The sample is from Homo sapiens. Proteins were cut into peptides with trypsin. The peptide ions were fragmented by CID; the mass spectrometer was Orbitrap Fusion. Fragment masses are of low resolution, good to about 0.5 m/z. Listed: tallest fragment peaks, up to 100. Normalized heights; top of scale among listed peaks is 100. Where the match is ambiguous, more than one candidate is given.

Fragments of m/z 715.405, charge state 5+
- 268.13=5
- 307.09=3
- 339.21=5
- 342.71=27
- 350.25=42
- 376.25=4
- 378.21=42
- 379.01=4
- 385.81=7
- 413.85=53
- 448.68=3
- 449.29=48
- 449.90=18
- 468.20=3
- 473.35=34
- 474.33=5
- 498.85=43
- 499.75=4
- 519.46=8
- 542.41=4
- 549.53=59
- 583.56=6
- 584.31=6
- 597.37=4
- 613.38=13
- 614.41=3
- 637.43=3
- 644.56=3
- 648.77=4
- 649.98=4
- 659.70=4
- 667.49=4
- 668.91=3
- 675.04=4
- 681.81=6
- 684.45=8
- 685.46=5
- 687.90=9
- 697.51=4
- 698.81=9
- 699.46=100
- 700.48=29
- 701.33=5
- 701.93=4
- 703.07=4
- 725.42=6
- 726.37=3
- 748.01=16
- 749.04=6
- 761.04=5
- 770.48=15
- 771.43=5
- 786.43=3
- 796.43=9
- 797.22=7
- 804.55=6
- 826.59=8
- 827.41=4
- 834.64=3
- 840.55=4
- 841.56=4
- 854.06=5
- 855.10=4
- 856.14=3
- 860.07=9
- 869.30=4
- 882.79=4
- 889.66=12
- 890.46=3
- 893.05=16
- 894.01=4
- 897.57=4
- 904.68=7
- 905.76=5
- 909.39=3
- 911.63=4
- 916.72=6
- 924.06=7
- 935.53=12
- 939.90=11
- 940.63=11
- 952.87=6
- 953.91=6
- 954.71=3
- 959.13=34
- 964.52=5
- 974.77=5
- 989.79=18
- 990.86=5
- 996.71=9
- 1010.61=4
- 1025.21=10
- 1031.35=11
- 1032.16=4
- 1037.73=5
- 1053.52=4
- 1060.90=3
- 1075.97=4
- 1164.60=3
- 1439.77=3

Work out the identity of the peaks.
376.25 (y1+) | 473.35 (y2+) | 699.46 (y4+) | 350.25 (y4++) | 770.48 (y5+) | 841.56 (y6+) | 940.63 (y7+) | 1037.73 (y8+) | 748.01 (y12++) | 542.41 (b4+) | 613.38 (b5+) | 684.45 (b6+) | 342.71 (b6++) | 378.21 (b7++) | 826.59 (b8+) | 413.85 (b8++) | 897.57 (b9+) | 449.29 (b9++) | 996.71 (b10+) | 498.85 (b10++) | 549.53 (b11++) | 796.43 (b17++) | 1031.35 (b22-H2O++) | 474.33 (y2+ iso1) | 614.41 (b5+ iso1) | 700.48 (y4+ iso1) | 771.43 (y5+ iso1) | 827.41 (b8+ iso1)

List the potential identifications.
[TMT6plex]-AVAAAAAAAVTPAAIAAATTTLAQEEPVAAPEPK[TMT6plex]
Estimated confidence: 0.99